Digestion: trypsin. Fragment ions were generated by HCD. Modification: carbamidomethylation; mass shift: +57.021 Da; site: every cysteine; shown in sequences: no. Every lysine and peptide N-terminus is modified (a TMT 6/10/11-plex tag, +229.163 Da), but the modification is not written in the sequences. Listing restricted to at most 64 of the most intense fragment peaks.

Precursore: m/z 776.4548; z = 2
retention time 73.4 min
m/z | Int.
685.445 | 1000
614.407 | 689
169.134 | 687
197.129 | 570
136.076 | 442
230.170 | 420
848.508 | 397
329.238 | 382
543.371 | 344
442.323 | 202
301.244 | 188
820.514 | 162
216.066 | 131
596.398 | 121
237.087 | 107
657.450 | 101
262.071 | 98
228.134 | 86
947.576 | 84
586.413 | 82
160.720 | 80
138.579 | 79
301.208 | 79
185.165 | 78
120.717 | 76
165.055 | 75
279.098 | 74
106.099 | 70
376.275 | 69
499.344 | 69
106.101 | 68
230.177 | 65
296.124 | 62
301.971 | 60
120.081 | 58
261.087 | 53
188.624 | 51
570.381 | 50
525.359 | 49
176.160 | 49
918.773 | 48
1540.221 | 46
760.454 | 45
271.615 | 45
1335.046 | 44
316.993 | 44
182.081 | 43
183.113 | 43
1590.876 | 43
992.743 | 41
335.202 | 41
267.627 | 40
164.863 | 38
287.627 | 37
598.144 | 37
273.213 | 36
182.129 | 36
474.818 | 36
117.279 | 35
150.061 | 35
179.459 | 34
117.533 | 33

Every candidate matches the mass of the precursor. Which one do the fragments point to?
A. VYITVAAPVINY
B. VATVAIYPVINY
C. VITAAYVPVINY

C

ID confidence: high
Fragment ions: 182.081 = y1, 296.124 = y2, 329.238 = b1, 442.323 = b2, 543.371 = b3, 614.407 = b4, 685.445 = b5, 848.508 = b6, 947.576 = b7, 279.098 = y2-17, 525.359 = b3-18, 596.398 = b4-18, 301.244 = a1, 586.413 = a4, 657.450 = a5, 820.514 = a6, 169.134 = internal-VP-28, 197.129 = internal-VP, 228.134 = internal-IN, 136.076 = Y immonium, 230.170 = whole tag